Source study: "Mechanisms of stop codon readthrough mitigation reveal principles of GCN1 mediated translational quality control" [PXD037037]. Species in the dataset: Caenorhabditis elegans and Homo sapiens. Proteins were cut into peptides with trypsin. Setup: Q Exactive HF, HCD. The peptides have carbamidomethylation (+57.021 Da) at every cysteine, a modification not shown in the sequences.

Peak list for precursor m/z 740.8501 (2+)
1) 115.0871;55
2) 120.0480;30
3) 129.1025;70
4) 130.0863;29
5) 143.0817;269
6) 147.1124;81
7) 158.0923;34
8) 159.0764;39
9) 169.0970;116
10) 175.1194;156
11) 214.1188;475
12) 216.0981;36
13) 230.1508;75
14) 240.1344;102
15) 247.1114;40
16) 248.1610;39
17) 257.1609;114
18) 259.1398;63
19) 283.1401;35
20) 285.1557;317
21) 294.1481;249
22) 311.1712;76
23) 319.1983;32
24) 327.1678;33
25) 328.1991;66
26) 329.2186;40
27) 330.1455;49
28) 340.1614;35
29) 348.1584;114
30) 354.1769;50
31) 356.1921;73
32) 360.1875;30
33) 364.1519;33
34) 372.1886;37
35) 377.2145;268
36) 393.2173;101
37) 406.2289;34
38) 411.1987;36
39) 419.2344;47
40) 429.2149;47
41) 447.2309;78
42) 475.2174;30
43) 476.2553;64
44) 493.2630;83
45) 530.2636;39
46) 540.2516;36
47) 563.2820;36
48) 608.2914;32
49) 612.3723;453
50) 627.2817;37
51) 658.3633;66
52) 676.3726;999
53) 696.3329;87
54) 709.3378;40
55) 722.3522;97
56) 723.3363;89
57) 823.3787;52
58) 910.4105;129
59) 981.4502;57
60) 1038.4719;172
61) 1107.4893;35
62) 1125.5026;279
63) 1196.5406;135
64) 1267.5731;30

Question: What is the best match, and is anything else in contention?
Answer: AAAAASGASNTDSSATK
Estimated confidence: 0.99
Also possible: nothing close

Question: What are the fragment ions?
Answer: y1 +K 147.1124; y2 +T 248.1610; y3 +A 319.1983; y4 +S 406.2289; y5 +S 493.2630; y6 +D 608.2914; y7 +T 709.3378; y8 +N 823.3787; y9 +S 910.4105; y10 +A 981.4502; y11 +G 1038.4719; y12 +S 1125.5026; y13 +A 1196.5406; y14 +A 1267.5731; b2 +AA 143.0817; b3 +A 214.1188; b4 +A 285.1557; b5 +A 356.1921; y1-18 129.1025; y1-17 130.0863; y2-18 230.1508; y12-18 1107.4893; a2 115.0871; a4 257.1609; a5 328.1991; internal-ASG 216.0981

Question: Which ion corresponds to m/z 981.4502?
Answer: Ion: y10. m/z: 981.4502. Corresponds to the last 10 residues (ASNTDSSATK), charge 1+.

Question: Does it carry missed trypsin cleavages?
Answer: None were missed.

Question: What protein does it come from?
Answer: Vesicle-fusing ATPase (nsf-1, Q94392, Caenorhabditis elegans), residues 229 to 245.